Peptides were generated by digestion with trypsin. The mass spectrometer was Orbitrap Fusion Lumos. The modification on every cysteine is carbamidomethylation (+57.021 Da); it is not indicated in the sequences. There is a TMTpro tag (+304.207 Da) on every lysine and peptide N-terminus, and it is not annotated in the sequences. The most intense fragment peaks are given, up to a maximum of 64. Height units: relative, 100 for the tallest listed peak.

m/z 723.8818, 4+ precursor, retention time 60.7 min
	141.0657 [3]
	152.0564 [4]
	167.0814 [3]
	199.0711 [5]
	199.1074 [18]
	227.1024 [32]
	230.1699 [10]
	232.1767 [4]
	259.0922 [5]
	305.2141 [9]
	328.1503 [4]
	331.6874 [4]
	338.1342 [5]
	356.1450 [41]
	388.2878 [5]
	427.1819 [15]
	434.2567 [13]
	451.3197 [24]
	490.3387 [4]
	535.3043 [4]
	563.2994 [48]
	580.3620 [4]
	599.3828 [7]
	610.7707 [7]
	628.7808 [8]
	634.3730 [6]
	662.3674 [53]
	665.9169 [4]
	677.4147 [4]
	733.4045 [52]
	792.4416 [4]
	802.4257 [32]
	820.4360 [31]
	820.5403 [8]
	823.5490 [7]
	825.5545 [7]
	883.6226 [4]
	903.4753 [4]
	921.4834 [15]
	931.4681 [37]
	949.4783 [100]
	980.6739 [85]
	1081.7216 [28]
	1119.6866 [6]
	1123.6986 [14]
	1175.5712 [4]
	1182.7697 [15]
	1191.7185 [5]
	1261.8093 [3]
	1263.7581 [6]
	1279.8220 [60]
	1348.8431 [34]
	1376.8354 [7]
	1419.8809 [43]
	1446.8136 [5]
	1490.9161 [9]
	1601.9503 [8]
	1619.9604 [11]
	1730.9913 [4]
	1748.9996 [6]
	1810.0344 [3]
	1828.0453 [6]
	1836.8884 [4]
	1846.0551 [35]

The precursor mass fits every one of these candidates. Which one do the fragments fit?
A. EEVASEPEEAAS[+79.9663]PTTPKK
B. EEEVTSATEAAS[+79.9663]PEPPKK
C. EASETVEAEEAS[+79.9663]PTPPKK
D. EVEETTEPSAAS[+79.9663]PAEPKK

Answer: A
b and y ions matched in the spectrum: 14 for A, 6 for B, 6 for C and 6 for D.

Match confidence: confident, 99%
Labelled peaks: 451.32 is y1, 883.62 is y2, 980.67 is y3, 1081.72 is y4, 1182.77 is y5, 1279.82 is y6, 1446.81 is y7, 434.26 is b1, 563.30 is b2, 662.37 is b3, 733.40 is b4, 820.44 is b5, 949.48 is b6, 1175.57 is b8, 1261.81 is y6-H2O, 1348.84 is y7-H3PO4, 1419.88 is y8-H3PO4, 1490.92 is y9-H3PO4, 1619.96 is y10-H3PO4, 1749.00 is y11-H3PO4, 1846.06 is y12-H3PO4, 802.43 is b5-H2O, 931.47 is b6-H2O, 535.30 is a2, 634.37 is a3, 792.44 is a5, 921.48 is a6, 199.11 is internal PT, 227.10 is internal EP, 259.09 is internal EE, 338.13 is internal EPE-H2O, 356.15 is internal EPE, 427.18 is internal PEEA, 305.21 is whole tag